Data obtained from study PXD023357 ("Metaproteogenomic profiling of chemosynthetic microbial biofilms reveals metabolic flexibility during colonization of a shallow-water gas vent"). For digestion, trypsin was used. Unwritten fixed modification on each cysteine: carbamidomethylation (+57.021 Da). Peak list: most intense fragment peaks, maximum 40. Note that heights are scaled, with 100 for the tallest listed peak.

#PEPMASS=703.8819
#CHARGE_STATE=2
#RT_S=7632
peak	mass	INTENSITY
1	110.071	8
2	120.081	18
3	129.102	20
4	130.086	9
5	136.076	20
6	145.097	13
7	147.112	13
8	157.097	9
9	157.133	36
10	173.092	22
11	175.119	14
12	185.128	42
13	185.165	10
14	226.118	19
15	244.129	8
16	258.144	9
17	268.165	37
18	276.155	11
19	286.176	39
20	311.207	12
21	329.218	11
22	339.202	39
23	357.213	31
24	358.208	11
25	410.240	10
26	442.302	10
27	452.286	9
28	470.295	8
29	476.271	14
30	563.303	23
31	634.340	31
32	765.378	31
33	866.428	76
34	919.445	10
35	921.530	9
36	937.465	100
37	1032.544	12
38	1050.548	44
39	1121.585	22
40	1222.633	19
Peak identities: 147.112 [y(1)]; 276.155 [y(2)]; 476.271 [y(4)]; 563.303 [y(5)]; 634.340 [y(6)]; 765.378 [y(7)]; 866.428 [y(8)]; 937.465 [y(9)]; 1050.548 [y(10)]; 1121.585 [y(11)]; 1222.633 [y(12)]; 185.128 [b(2)]; 286.176 [b(3)]; 357.213 [b(4)]; 470.295 [b(5)]; 129.102 [y(1)-H2O]; 130.086 [y(1)-NH3]; 258.144 [y(2)-H2O]; 919.445 [y(9)-H2O]; 1032.544 [y(10)-H2O]; 268.165 [b(3)-H2O]; 339.202 [b(4)-H2O]; 452.286 [b(5)-H2O]; 157.133 [a(2)]; 329.218 [a(4)]; 442.302 [a(5)]; 145.097 [int AT-CO]; 173.092 [int AT]; 226.118 [int ATA-H2O]; 244.129 [int ATA]
Candidate peptides: {"LATALATMASSIEK": 0.99}
Modified residues: none
Theoretical neutral mass: 1405.7487 Da
Precursor mass error: +0.4 ppm
Cleavages seen: 11 of 13
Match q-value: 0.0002
Measured neutral mass: 1405.749 Da